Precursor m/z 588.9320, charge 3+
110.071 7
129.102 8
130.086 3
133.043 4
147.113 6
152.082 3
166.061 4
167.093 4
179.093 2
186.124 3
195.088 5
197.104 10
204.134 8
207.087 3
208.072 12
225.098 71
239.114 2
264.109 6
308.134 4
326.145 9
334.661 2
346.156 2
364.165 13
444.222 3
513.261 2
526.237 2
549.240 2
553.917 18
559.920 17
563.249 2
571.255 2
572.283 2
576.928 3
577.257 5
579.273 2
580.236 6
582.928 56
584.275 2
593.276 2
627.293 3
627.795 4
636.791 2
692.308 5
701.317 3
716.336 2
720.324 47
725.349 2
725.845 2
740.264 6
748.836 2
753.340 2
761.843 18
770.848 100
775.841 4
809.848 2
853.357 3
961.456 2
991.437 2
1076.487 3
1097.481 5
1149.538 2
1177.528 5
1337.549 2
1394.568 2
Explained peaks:
y_1 +K	147.113
y_2 +G	204.134
y_3 +C(+57.02)	364.165
y_5 +SE	580.236
y_6 +C(+57.02)	740.264
y_7 +L	853.357
y_9 +PF	1097.481
y_9^2+	549.240
y_10^2+ +R	627.293
y_12^2+ +GE	720.324
y_13^2+ +T	770.848
y_14^3+ +H	559.920
b_2 +SH	225.098
b_3 +T	326.145
b_6^2+ +GER	334.661
b_9^2+ +PFL	513.261
b_10^2+ +C(+57.02)	593.276
b_11^2+ +S	636.791
b_12^2+ +E	701.317
b_14^2+ +C(+57.02)G	809.848
y_1-H2O	129.102
y_1-NH3	130.086
y_2-H2O	186.124
y_3-H2O	346.156
y_13-H2O^2+	761.843
b_2-H2O	207.087
b_3-H2O	308.134
b_10-H2O^2+	584.275
b_12-H2O^2+	692.308
a_2	197.104
prec-H2O^3+	582.928
int(HT)	239.114
int(TGER)	444.222
H immonium	110.071
C(cam) immonium	133.043
y_10^2+ isotope	627.795
First choice: SHTGERPFLC(+57.02)SEC(+57.02)GK - 99%
Theoretical neutral mass: 1763.7719 Da
Intensity explained: 81%
Backbone bonds with an ion: 12 of 14
Observed mass: 1763.774 Da
Order not fixed by the main ion series: G4-E5, P7-F8

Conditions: Experimental condition: run type: standard. The fragmentation method was HCD. The peptides are synthetic standards.